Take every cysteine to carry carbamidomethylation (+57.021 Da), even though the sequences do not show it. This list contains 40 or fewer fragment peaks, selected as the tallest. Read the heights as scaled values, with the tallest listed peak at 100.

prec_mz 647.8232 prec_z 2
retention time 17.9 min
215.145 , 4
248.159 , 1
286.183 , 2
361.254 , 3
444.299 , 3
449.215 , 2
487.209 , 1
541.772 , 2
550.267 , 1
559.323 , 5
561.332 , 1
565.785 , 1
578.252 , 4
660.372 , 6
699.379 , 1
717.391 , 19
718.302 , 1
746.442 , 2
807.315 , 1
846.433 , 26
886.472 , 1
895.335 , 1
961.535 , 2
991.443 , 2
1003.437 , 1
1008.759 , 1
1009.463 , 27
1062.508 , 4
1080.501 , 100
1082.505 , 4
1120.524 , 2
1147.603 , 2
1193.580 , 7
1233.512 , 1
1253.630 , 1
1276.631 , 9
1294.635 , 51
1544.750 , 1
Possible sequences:
1. TIAM(+31.99)EGTDGLVR, 0.90
Molecular formula: C52H91N15O21S
Share of listed intensity explained: 86%
Backbone bonds with an ion: 9 of 11
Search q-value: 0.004
Protein's organism: Phytophthora nicotianae
Neutral mass: 1293.632 Da
Ions assigned: 444.299 [y4+] | 559.323 [y5+] | 660.372 [y6+] | 717.391 [y7+] | 846.433 [y8+] | 1009.463 [y9+] | 1080.501 [y10+] | 1193.580 [y11+] | 449.215 [b4+] | 578.252 [b5+] | 1120.524 [b11+] | 699.379 [y7-H2O+] | 991.443 [y9-H2O+] | 1062.508 [y10-H2O+] | 718.302 [b7-H2O+] | 1003.437 [b10-H2O+] | 1294.635 [precursor+]

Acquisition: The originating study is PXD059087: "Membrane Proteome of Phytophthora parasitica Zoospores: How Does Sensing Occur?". Sampled organism(s): Phytophthora nicotianae. Recorded for this sample: material: zoospore flagella membrane fraction; time: zoospore stage; medium: V8 liquid medium, then 2% water agar for 7 days, zoospores released in water; extract: membrane-enriched (Mem-PER), SDS-PAGE gel band in-gel tryptic digest. Protease for the digest: trypsin. Analysis was carried out on timsTOF Pro.